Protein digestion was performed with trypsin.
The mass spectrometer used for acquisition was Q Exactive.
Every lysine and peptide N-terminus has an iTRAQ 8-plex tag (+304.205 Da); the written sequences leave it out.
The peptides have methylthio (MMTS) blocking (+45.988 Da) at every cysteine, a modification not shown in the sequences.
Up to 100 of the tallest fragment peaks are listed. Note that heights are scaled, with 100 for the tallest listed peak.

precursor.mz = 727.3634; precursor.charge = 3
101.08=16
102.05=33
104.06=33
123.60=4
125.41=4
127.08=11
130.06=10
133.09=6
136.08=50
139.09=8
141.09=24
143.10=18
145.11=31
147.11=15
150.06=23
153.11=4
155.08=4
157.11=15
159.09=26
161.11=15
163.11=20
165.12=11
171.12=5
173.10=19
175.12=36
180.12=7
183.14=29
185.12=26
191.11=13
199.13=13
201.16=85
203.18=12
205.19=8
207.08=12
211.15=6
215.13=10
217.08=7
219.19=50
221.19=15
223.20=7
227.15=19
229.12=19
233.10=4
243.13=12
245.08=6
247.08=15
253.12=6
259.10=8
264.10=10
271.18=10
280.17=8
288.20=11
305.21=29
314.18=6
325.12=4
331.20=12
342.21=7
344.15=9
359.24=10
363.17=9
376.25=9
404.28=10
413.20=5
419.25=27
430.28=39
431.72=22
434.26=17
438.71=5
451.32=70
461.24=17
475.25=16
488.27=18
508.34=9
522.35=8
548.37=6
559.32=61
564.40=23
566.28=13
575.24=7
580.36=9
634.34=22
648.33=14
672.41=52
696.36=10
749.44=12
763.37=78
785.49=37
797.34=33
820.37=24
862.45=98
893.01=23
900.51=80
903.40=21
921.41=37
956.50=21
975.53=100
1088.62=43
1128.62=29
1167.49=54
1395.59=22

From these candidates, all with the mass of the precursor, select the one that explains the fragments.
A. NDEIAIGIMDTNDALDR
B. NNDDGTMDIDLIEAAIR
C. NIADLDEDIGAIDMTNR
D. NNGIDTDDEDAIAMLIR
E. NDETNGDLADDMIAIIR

B
In terms of matched b and y ions, the counts are 2 for A, 17 for B, 2 for C, 3 for D and 3 for E.

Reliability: 0.99
Ion assignments: 900.51 is y8, 763.37 is b4, 559.32 is y5, 1167.49 is b8, 672.41 is y6, 430.28 is y4, 785.49 is y7, 921.41 is b6, 175.12 is y1, 104.06 is Imm-M, 305.21 is tag ion, 1128.62 is y10, 419.25 is b1, 820.37 is b5, 1395.59 is b10, 903.40 is b6-H2O, 648.33 is b3, 288.20 is y2, 359.24 is y3, 271.18 is y2-NH3, 344.15 is internal DID, 280.17 is y5²⁺, 342.21 is y3-NH3, 314.18 is internal IEA